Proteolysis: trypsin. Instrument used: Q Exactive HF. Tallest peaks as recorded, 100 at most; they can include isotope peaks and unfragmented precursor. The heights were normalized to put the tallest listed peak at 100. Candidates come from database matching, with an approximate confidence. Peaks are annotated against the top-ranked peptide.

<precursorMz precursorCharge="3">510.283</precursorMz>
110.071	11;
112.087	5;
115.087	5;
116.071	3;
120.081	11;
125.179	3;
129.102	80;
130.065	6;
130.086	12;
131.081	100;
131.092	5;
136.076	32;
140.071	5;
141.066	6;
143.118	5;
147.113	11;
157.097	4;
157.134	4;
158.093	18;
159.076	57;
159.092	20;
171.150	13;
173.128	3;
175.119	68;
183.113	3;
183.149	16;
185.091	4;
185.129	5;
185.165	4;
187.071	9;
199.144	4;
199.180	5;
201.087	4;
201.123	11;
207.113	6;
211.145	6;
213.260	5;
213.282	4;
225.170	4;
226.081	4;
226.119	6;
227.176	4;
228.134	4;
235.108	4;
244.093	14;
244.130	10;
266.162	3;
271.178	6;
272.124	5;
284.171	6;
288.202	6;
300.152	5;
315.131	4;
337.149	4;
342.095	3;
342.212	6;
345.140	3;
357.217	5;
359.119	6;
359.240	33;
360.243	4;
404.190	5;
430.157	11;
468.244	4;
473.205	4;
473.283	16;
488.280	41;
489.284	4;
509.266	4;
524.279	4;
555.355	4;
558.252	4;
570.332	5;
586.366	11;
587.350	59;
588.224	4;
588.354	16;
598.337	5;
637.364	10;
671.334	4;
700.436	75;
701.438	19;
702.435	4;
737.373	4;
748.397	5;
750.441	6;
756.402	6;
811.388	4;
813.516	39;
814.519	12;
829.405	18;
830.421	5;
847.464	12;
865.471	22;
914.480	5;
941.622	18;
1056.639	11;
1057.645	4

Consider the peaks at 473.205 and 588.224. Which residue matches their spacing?
The two peaks differ by 115.019; this matches aspartate (D), residue mass 115.027.

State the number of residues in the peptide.
14 residues.

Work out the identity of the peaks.
- y1, 175.119
- y2, 288.202
- y3, 359.240
- y4, 488.280
- y5, 587.350
- y6, 700.436
- y7, 813.516
- y8, 941.622
- y9, 1056.639
- b2, 159.076
- b4, 345.140
- b5, 473.205
- b6, 588.224
- b8, 829.405
- y1-NH3, 158.093
- y2-NH3, 271.178
- y3-NH3, 342.212
- b2-H2O, 141.066
- b8-H2O, 811.388
- a2, 131.081
- internal AL-CO, 157.134
- internal AL, 185.129
- internal AD, 187.071
- internal II-CO, 199.180
- internal EA, 201.087
- internal II, 227.176
- internal DQ, 244.093
- internal DK, 244.130
- internal VEA, 300.152
- internal ADQ, 315.131
- internal DQD, 359.119
- internal ADQD, 430.157
- imm(R-NH3), 112.087
- y3 isotope, 360.243
- y4 isotope, 489.284
- y5 isotope, 588.354
- y6 isotope, 701.438
- y6 2nd isotope, 702.435
- y7 isotope, 814.519
- y9 isotope, 1057.645

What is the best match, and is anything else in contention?
SAADQDKIIVEALR
Estimated probability: 99%

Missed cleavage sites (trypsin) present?
The enzyme failed to cut after K7, giving a count of 1.

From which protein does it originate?
Ferric uptake regulation protein (fur, A0A1I7MYL1, Hyphomicrobium facile), residues 10 to 23 (other genes whose proteins hold it: 1).

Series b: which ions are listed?
b2, b4, b5, b6 and b8.